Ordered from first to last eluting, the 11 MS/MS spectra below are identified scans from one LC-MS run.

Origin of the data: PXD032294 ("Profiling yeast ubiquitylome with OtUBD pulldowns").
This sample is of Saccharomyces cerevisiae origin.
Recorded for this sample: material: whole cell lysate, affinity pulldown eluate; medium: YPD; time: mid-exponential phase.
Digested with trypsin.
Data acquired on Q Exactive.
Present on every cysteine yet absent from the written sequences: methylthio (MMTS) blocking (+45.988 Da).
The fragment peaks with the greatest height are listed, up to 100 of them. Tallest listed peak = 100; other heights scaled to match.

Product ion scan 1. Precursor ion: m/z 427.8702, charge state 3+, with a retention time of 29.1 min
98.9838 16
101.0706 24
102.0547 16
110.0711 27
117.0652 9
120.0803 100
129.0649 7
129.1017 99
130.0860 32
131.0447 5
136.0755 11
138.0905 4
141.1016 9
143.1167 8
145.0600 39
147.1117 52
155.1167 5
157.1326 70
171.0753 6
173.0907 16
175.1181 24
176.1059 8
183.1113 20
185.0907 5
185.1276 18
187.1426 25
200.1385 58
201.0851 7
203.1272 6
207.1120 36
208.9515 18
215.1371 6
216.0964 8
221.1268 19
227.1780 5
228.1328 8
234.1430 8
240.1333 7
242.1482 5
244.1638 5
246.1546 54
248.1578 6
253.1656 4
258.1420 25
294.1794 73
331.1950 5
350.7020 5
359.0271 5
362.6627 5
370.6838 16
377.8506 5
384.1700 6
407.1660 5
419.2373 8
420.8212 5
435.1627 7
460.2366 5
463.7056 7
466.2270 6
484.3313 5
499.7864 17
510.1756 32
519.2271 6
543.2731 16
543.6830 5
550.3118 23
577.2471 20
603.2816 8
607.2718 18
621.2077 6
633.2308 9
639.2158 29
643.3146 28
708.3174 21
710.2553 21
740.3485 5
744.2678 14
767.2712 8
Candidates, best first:
- NLQGEHHGDFK (0.99)
Peak identities: 101.0706 -> imm Q | 102.0547 -> imm E | 110.0711 -> imm H | 120.0803 -> imm F | 129.1017 -> y1-H2O | 130.0860 -> y1-NH3 | 147.1117 -> y1 | 200.1385 -> a2 | 228.1328 -> b2 | 294.1794 -> y2 | 463.7056 -> y8++ | 466.2270 -> y4 | 519.2271 -> y9-NH3++ | 603.2816 -> y5 | 740.3485 -> y6
Probable co-eluting peptide: FTM(ox)ESPK (2+, m/z 428.20): 244.1638 -> y2 | 331.1950 -> y3 | 460.2366 -> y4 | 607.2718 -> y5 | 708.3174 -> y6

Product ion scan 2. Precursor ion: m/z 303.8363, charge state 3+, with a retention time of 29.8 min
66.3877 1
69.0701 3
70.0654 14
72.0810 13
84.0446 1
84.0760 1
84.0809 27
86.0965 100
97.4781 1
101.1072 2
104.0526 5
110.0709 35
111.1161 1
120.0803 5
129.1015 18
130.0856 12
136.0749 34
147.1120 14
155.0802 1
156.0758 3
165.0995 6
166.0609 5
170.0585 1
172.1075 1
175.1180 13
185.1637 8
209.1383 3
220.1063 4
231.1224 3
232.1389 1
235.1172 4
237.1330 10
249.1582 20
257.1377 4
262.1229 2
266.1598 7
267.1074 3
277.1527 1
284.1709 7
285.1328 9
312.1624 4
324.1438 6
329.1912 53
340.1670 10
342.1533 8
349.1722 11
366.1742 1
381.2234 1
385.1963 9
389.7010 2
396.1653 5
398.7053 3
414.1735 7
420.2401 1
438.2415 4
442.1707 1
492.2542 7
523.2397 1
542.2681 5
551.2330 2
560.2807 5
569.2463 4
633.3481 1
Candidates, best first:
- LVHEFHK (0.99)
Peak identities: 72.0810 -> imm V | 84.0446 -> imm E-H2O | 84.0809 -> imm K-NH3 | 86.0965 -> imm L/I | 101.1072 -> imm K | 110.0709 -> imm H | 120.0803 -> imm F | 129.1015 -> y1-H2O | 130.0856 -> y1-NH3 | 147.1120 -> y1 | 185.1637 -> a2 | 209.1383 -> int. VH-CO | 237.1330 -> int. VH | 257.1377 -> int. FH-CO | 266.1598 -> y2-H2O | 267.1074 -> int. HE | 284.1709 -> y2 | 285.1328 -> int. FH | 340.1670 -> y5-H2O++ | 349.1722 -> y5++ | 366.1742 -> int. VHE | 389.7010 -> y6-H2O++ | 396.1653 -> int. HEF-H2O | 398.7053 -> y6++ | 414.1735 -> int. HEF | 542.2681 -> y4-H2O | 551.2330 -> int. HEFH | 560.2807 -> y4

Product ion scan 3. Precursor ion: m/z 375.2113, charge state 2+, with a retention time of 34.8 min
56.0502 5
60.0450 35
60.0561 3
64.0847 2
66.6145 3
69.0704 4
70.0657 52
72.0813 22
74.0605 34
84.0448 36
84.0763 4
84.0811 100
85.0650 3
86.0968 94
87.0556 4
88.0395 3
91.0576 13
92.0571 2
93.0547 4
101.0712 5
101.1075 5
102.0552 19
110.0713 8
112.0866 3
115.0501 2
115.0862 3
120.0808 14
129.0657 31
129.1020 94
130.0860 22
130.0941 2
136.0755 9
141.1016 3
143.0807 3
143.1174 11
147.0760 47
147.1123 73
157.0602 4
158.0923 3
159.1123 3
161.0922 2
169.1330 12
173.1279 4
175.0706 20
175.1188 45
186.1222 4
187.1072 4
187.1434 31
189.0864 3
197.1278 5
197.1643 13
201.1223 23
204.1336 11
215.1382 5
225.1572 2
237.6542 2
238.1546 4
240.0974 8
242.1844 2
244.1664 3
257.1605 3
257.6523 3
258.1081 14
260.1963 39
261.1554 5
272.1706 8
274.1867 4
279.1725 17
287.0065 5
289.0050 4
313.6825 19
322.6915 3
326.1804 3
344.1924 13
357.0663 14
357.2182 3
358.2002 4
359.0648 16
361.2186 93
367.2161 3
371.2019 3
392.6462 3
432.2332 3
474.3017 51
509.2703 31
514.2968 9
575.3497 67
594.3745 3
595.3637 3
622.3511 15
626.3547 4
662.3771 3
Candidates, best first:
- SSTISVR (0.99)
Peak identities: 60.0450 -> a1 | 72.0813 -> imm V | 74.0605 -> imm T | 86.0968 -> imm L/I | 112.0866 -> imm R-NH3 | 147.0760 -> a2 | 157.0602 -> b2-H2O | 158.0923 -> y1-NH3 | 175.0706 -> b2 | 175.1188 -> y1 | 237.6542 -> y4++ | 257.1605 -> y2-NH3 | 258.1081 -> b3-H2O | 274.1867 -> y2 | 279.1725 -> y5-H2O++ | 322.6915 -> y6-H2O++ | 344.1924 -> y3-NH3 | 361.2186 -> y3 | 474.3017 -> y4 | 575.3497 -> y5 | 662.3771 -> y6

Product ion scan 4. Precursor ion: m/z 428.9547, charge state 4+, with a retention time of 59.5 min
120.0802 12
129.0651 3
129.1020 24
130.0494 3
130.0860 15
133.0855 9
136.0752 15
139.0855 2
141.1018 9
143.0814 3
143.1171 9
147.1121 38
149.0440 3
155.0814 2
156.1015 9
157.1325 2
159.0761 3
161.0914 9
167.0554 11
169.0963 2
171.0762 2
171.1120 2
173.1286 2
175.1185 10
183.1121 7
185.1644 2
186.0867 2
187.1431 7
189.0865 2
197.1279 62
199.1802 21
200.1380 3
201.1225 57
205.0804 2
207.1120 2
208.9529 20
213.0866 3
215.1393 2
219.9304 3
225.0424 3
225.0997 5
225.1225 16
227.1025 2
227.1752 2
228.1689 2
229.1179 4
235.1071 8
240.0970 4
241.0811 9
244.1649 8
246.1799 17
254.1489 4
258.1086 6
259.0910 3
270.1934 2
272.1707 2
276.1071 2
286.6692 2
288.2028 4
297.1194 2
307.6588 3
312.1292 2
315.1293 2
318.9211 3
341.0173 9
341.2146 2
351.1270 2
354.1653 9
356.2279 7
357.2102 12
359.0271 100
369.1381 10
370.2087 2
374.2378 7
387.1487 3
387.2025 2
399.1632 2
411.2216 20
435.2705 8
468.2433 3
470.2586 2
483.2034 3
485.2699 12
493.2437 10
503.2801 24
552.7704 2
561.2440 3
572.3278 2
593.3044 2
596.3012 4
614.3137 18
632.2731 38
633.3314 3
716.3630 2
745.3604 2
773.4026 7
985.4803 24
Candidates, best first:
- DITSSSHPDSNHFIR (0.99)
Peak identities: 120.0802 -> imm F | 175.1185 -> y1 | 201.1225 -> a2 | 229.1179 -> b2 | 270.1934 -> y2-H2O | 286.6692 -> y4++ | 288.2028 -> y2 | 387.2025 -> y6++ | 435.2705 -> y3 | 493.2437 -> y8++ | 552.7704 -> y9-H2O++ | 572.3278 -> y4 | 773.4026 -> y6 | 985.4803 -> y8

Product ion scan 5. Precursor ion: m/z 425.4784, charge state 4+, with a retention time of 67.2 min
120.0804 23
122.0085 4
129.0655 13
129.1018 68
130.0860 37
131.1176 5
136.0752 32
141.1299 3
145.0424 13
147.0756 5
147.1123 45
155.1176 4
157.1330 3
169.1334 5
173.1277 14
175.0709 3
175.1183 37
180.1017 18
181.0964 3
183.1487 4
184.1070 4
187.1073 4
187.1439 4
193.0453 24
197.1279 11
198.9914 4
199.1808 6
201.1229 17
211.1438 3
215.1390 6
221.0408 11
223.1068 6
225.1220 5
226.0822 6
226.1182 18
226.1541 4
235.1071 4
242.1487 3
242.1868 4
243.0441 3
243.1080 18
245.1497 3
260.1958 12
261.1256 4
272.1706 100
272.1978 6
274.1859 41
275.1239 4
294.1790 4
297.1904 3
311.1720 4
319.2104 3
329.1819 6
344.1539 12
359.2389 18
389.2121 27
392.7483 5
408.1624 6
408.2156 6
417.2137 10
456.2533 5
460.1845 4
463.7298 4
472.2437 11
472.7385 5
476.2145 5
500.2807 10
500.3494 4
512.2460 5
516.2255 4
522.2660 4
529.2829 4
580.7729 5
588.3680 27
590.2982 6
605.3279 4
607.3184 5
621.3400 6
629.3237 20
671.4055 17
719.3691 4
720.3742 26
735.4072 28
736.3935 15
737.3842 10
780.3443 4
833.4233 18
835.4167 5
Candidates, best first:
- NQTPALLQPDHHSLK (0.99)
Peak identities: 129.1018 -> y1-H2O | 130.0860 -> y1-NH3 | 147.1123 -> y1 | 226.0822 -> b2-NH3 | 242.1868 -> y2-H2O | 243.1080 -> b2 | 260.1958 -> y2 | 311.1720 -> y5++ | 344.1539 -> b3 | 408.2156 -> y7-H2O++ | 417.2137 -> y7++ | 472.2437 -> y8-H2O++ | 472.7385 -> y8-NH3++ | 512.2460 -> b5 | 529.2829 -> y9-NH3++ | 607.3184 -> b6-H2O | 621.3400 -> y5 | 720.3742 -> y13-NH3++ | 833.4233 -> y7

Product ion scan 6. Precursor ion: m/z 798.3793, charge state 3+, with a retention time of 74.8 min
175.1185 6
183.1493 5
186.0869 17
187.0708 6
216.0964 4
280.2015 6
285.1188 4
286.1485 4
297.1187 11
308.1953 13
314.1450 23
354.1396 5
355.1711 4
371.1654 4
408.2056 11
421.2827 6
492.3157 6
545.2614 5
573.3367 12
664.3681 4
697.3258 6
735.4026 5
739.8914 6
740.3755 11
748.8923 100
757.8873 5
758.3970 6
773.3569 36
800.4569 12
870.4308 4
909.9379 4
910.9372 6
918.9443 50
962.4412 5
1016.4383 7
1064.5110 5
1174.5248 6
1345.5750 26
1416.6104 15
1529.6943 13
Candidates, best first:
- NAQGGEPPILAGNSANEPMHSSSK (0.99)
Peak identities: 186.0869 -> b2 | 187.0708 -> int. GE | 286.1485 -> a3 | 297.1187 -> b3-NH3 | 308.1953 -> int. PPI | 314.1450 -> b3 | 354.1396 -> b4-NH3 | 371.1654 -> b4 | 408.2056 -> y4 | 492.3157 -> int. PPILA | 545.2614 -> y5 | 773.3569 -> y7 | 909.9379 -> y18-H2O++ | 918.9443 -> y18++ | 1016.4383 -> y9 | 1174.5248 -> y11 | 1345.5750 -> y13 | 1416.6104 -> y14 | 1529.6943 -> y15

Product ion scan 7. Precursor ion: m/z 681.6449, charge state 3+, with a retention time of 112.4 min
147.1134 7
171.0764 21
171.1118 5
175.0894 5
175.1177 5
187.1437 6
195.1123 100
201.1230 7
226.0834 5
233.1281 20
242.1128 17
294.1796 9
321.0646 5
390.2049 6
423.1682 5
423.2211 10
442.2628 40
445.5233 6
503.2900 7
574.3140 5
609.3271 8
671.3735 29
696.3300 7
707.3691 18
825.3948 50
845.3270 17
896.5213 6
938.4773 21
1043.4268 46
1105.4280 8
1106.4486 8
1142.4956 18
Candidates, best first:
- KVTDHDCPYISESVFEK (0.90)
Peak identities: 147.1134 -> y1 | 423.1682 -> b7++ | 423.2211 -> y3 | 609.3271 -> y5 | 696.3300 -> b6 | 825.3948 -> y7 | 845.3270 -> b7 | 938.4773 -> y8 | 1105.4280 -> b9

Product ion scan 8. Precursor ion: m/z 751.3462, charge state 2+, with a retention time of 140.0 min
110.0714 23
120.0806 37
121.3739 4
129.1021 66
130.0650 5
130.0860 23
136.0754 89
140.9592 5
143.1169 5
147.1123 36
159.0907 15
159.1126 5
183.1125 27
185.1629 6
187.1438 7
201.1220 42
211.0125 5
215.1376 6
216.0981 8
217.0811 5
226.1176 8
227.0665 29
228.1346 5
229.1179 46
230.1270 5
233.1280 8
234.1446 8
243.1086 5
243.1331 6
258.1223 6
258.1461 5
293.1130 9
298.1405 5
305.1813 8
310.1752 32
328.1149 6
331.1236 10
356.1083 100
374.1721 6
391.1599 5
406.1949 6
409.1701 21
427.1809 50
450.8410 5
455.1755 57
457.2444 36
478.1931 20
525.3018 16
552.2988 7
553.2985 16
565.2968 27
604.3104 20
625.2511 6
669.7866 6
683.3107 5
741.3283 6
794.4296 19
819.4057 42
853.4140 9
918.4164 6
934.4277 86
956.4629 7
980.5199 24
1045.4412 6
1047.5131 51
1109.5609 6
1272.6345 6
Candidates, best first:
- (pyro)-QDEVIDSQFFYK (0.99)
Peak identities: 120.0806 -> imm F | 129.1021 -> y1-H2O | 130.0860 -> y1-NH3 | 136.0754 -> imm Y | 147.1123 -> y1 | 201.1220 -> int. EV-CO | 216.0981 -> int. SQ | 227.0665 -> b2 | 229.1179 -> int. EV | 310.1752 -> y2 | 328.1149 -> a3 | 331.1236 -> int. DSQ | 356.1083 -> b3 | 427.1809 -> a4 | 455.1755 -> b4 | 457.2444 -> y3 | 478.1931 -> int. DSQF | 604.3104 -> y4 | 819.4057 -> y6 | 934.4277 -> y7 | 1045.4412 -> b9 | 1047.5131 -> y8

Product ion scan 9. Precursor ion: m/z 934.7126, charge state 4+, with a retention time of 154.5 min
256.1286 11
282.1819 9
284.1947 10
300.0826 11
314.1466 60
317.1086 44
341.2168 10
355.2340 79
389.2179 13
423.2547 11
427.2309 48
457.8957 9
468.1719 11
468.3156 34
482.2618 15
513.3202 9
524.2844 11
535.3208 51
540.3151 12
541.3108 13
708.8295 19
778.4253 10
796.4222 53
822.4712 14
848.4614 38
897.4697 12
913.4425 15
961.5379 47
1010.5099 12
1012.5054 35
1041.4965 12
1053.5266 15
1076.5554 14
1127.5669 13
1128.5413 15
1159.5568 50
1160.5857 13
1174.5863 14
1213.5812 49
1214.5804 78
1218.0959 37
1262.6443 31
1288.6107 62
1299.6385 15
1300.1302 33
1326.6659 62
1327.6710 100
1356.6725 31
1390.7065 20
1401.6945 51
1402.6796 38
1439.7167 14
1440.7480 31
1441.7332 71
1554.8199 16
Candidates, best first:
- NDSPAIQEGLLYSELSEEEKIQWDLANQPYKK (0.90)
Peak identities: 256.1286 -> int. SPA | 282.1819 -> int. PAI | 284.1947 -> int. GLL | 300.0826 -> b3-NH3 | 314.1466 -> int. ANQ | 317.1086 -> b3 | 389.2179 -> y6++ | 427.2309 -> int. LANQ | 468.1719 -> b5-NH3 | 535.3208 -> y4 | 848.4614 -> y7 | 961.5379 -> y8 | 1053.5266 -> y17++ | 1076.5554 -> y9 | 1174.5863 -> y19++ | 1218.0959 -> y20++ | 1262.6443 -> y10 | 1299.6385 -> y21++ | 1300.1302 -> y21++ 13C | 1390.7065 -> y11

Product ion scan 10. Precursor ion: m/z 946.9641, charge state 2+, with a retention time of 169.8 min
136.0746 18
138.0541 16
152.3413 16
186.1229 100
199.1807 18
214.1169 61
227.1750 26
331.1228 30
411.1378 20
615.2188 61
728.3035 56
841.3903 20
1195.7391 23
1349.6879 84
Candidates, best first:
- NVDNTPLNALLLGFCDK (0.90)
Peak identities: 186.1229 -> a2 | 199.1807 -> int. LL-CO | 214.1169 -> b2 | 227.1750 -> int. LL | 331.1228 -> int. DNT | 411.1378 -> y3 | 615.2188 -> y5 | 728.3035 -> y6 | 841.3903 -> y7 | 1349.6879 -> y12

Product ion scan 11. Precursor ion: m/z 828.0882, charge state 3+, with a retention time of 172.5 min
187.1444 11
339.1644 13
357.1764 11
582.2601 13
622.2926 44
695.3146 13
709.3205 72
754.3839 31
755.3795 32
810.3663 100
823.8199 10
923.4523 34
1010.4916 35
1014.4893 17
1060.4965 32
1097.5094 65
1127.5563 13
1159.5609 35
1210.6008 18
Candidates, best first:
- ENLNELFEAVLISSLTSGEFNR (0.90)
Peak identities: 339.1644 -> b3-H2O | 357.1764 -> b3 | 582.2601 -> b5-H2O | 622.2926 -> y5 | 709.3205 -> y6 | 810.3663 -> y7 | 923.4523 -> y8 | 1010.4916 -> y9 | 1060.4965 -> b9 | 1097.5094 -> y10 | 1159.5609 -> b10 | 1210.6008 -> y11